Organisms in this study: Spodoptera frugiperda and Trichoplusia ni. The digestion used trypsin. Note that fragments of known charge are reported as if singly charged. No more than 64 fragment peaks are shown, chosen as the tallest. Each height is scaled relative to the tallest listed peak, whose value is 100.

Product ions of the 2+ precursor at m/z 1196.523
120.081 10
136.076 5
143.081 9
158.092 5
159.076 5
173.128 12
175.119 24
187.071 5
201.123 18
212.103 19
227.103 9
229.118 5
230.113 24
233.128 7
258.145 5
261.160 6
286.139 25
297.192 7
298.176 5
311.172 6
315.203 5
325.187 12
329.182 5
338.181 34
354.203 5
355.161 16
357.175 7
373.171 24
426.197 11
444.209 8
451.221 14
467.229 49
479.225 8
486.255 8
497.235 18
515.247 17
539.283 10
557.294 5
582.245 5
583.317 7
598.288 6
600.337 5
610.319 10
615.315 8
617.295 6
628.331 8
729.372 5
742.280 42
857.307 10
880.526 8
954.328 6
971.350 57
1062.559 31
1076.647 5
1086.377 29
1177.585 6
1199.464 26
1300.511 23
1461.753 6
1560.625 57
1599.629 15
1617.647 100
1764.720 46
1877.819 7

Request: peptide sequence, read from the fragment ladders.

The precursor has m/z 1196.523 and charge 2+, which gives a neutral mass of 2391.031 Da.

In the y series, reading runs from the C-terminus and begins at water plus a proton (19.018):
y1 175.119: +156.101 = R
y2 338.181: +163.062 = Y
y3 467.229: +129.048 = E
y4 582.245: +115.016 = D
y5 742.280: +160.035 = C(+57.02)
y6 857.307: +115.027 = D
y7 971.350: +114.043 = N
y8 1086.377: +115.027 = D
y9 1199.464: +113.087 = L/I
y10 1300.511: +101.047 = T
y12 1560.625: +260.114 = maybe L/I + M(+15.99), or P + Y; order not shown
y13 1617.647: +57.022 = G
y14 1764.720: +147.073 = F
y15 1877.819: +113.099 = L/I
Delta mass, final y ion to intact peptide (MH+): 514.22 = a stretch that the mass alone does not identify

b ions, from the N-terminus, starting at a proton (1.007):
b2 143.081: +142.074 = tentatively A + A
b3 230.113: +87.032 = S
b 515.247: +285.134 = maybe E + R, or V + W; order not shown
b 628.331: +113.084 = L/I

Sequence with mass gaps: {142.074}S{285.134}LFG{260.114}TLDNDC(+57.02)DEYR. L stands for leucine or isoleucine, which have the same mass.

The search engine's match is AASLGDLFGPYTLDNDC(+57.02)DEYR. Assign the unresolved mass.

AA weighs 142.074, for the gap of 142.074.
LGD weighs 285.132, for the gap of 285.134.
PY weighs 260.116, for the gap of 260.114.
Whole peptide: calculated 2391.033 Da, measured 2391.031.

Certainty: 0.99
Matched peaks: 175.119: y1 +R; 338.181: y2 +Y; 467.229: y3 +E; 582.245: y4 +D; 742.280: y5 +C(+57.02); 857.307: y6 +D; 971.350: y7 +N; 1086.377: y8 +D; 1199.464: y9 +L; 1300.511: y10 +T; 1560.625: y12 +PY; 1617.647: y13 +G; 1764.720: y14 +F; 1877.819: y15 +L; 143.081: b2 +AA; 230.113: b3 +S; 515.247: b6 +LGD; 628.331: b7 +L; 158.092: y1-NH3; 954.328: y7-NH3; 1599.629: y13-H2O; 212.103: b3-H2O; 325.187: b4-H2O; 497.235: b6-H2O; 610.319: b7-H2O; 600.337: a7; 159.076: internal AS; 173.128: internal SL-CO; 201.123: internal SL; 229.118: internal DL; 258.145: internal SLG; 261.160: internal LF; 286.139: internal LGD; 329.182: internal ASLG; 373.171: internal SLGD; 444.209: internal TLDN; 120.081: Imm-F; 136.076: Imm-Y